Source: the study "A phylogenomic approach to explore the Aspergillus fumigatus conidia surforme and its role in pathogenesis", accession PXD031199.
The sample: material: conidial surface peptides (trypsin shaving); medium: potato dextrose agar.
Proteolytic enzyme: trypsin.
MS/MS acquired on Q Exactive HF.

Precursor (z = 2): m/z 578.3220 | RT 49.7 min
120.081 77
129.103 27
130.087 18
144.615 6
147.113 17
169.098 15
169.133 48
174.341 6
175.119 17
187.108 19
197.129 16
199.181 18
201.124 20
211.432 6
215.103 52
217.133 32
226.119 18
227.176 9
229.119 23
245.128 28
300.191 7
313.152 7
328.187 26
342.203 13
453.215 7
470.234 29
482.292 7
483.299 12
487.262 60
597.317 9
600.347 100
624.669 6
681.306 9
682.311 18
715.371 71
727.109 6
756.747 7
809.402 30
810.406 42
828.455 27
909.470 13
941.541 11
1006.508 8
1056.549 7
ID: VDLIDLPQSR (prob. 99%)
Chemical formula: C50H86N14O17; Matched intensity: 53%; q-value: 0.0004; Observed mass: 1154.629 Da; Cleavage: one end was not made by the enzyme
Peaks accounted for: 175.119: y(1), 187.108: a(2), 199.181: int LI-28, 201.124: int DL-28, 215.103: b(2), 226.119: int PQ, 227.176: int LI, 229.119: int DL, 300.191: a(3), 313.152: int PQS, 328.187: b(3), 342.203: int DLI, 470.234: y(4)-17, 487.262: y(4), 600.347: y(5), 715.371: y(6), 828.455: y(7), 941.541: y(8)